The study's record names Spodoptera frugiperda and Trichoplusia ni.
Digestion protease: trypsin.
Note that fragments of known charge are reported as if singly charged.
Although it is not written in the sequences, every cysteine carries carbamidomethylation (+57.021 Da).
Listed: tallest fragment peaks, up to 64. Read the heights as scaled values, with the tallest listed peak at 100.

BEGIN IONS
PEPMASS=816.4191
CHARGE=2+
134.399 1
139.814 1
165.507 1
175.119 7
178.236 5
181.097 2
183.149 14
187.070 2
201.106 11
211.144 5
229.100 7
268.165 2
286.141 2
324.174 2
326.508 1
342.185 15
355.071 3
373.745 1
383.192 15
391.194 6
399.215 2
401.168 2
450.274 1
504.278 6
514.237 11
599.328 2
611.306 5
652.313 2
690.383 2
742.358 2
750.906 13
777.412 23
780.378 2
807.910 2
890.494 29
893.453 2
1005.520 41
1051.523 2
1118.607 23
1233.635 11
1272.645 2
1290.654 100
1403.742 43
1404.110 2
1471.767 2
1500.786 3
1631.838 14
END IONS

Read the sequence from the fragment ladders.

Precursor (2+) at m/z 816.4191: neutral mass 1630.824 Da.

Here is the y series, read from the C-terminus and starting from water plus a proton (19.018):
y1 175.119: +156.101 = R
y3 391.194: +216.075 = a gap, perhaps D + T, or E + S
y4 504.278: +113.084 = L/I
y6 690.383: +186.105 = a gap, perhaps S + V
y7 777.412: +87.029 = S
y8 890.494: +113.082 = L/I
y9 1005.520: +115.026 = D
y10 1118.607: +113.087 = L/I
y11 1233.635: +115.028 = D
y12 1290.654: +57.019 = G
y13 1403.742: +113.088 = L/I
y14 1500.786: +97.044 = P
Interval from the last y ion to the full peptide (MH+): 131.04 = M

From a start of one proton (1.007), the b ions read from the N-terminal end:
b2 229.100: +228.093 = a gap, perhaps D + L/I, or E + V, or M + P, or N + N
b3 342.185: +113.085 = L/I
b5 514.237: +172.052 = a gap, perhaps D + G

Result: MPLGDLDLS[186.105]L[216.075]R, incomplete where a mass is shown. Mass does not tell L from I, so L stands for either.

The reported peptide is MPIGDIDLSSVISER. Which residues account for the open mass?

SV accounts for the 186.105 gap (calc. 186.100).
SE accounts for the 216.075 gap (calc. 216.075).
Peptide mass: 1630.824 Da (calculated).

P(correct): 99%
Fragment matches:
175.119	y1 +R
391.194	y3 +SE
504.278	y4 +I
690.383	y6 +SV
777.412	y7 +S
890.494	y8 +L
1005.520	y9 +D
1118.607	y10 +I
1233.635	y11 +D
1290.654	y12 +G
1403.742	y13 +I
1500.786	y14 +P
750.906	y14^2+
229.100	b2 +MP
342.185	b3 +I
514.237	b5 +GD
1272.645	y12-H2O
324.174	b3-H2O
201.106	a2
807.910	precursor-NH3^2+
1631.838	precursor
183.149	PI-CO internal
211.144	PI internal
268.165	PIG internal
286.141	IGD internal
383.192	PIGD internal
401.168	GDID internal
611.306	PIGDID internal